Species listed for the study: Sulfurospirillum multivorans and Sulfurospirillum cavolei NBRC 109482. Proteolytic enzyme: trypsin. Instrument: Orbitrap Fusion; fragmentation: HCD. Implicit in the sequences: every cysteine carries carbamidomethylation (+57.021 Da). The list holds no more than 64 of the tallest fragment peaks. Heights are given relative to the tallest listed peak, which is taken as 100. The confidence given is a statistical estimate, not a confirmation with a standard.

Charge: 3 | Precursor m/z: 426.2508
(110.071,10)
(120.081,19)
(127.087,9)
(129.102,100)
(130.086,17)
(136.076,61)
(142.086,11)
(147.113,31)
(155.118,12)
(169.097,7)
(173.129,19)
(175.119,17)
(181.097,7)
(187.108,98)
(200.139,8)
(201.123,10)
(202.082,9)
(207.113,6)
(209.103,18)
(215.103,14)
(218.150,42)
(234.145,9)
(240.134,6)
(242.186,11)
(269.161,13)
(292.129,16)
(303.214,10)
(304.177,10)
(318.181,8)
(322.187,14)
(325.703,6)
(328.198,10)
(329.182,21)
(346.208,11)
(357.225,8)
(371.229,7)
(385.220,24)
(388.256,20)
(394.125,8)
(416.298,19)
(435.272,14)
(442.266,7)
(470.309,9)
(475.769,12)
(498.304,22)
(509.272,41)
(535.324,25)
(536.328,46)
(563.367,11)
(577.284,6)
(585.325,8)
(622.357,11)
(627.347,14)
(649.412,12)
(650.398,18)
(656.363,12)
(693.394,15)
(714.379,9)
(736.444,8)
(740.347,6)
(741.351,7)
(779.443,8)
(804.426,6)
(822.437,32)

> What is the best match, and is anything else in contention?
REVLESFLKR
Match probability: 0.99

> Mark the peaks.
b3 385.220
b4 498.304
y3 416.298
F immonium 120.081
y5 650.398
y1 175.119
b5 627.347
y4 563.367
y2 303.214
a4 470.309
b6 714.379
y6 779.443
a3 357.225
y3-NH3++ 200.139
y5++ 325.703

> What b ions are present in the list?
b3, b4, b5 and b6.

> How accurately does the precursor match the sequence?
A theoretical m/z of 426.2506 puts the error at +0.5 ppm.